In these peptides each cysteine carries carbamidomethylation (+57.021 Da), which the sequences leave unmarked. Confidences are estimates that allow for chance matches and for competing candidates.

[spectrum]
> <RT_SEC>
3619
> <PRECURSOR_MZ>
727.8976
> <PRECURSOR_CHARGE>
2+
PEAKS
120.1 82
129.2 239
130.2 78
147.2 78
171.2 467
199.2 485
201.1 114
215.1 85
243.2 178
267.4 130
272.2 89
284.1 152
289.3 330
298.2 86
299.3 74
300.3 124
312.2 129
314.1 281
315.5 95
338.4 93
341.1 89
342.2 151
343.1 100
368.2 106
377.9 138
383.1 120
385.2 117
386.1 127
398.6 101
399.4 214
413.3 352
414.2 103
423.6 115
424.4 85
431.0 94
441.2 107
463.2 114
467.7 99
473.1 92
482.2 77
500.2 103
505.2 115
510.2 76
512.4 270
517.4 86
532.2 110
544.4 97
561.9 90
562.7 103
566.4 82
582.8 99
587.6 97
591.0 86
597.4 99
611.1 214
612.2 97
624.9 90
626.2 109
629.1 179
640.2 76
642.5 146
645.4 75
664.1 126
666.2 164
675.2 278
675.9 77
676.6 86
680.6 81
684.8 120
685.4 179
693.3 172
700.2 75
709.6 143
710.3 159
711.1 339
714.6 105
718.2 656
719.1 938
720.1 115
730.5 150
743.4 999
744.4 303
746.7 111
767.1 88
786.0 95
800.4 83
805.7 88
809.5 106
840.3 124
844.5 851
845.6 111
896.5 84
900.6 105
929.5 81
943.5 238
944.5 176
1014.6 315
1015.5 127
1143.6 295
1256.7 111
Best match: VVIEAVTPEIDGGR
ID confidence: high
Competing matches: none found
Modifications: none | Theoretical neutral mass: 1453.7777 Da | Mass error: +2.1 ppm | Explained intensity: 41% | Bond coverage: 9 of 13 | Source protein: Alpha-1,4-glucan:maltose-1-phosphate maltosyltransferase (glgE, A0A1S1P9N9) | Location: 482-495 | Neutral mass: 1453.781 Da | Order not fixed by the main ion series: I10-D11, G12-R14
Peak labels: 289.3 [y3] | 517.4 [y5] | 743.4 [y7] | 844.5 [y8] | 943.5 [y9] | 1014.6 [y10] | 1143.6 [y11] | 1256.7 [y12] | 199.2 [b2] | 312.2 [b3] | 441.2 [b4] | 512.4 [b5] | 809.5 [b8] | 272.2 [y3-NH3] | 171.2 [a2] | 413.3 [a4] | 719.1 [parent-H2O(2+)] | 744.4 [y7 13C] | 845.6 [y8 13C] | 944.5 [y9 13C] | 1015.5 [y10 13C]

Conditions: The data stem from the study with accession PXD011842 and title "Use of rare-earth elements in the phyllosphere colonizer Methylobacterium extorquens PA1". Sample organism: Methylorubrum extorquens PA1. The sample: strain: PA1; material: bacterial cells; setting: in planta (Arabidopsis thaliana phyllosphere). Digestion protease: trypsin. Instrument: Orbitrap Fusion (fragmentation by HCD). MS2 resolution: low (0.5 m/z tolerance).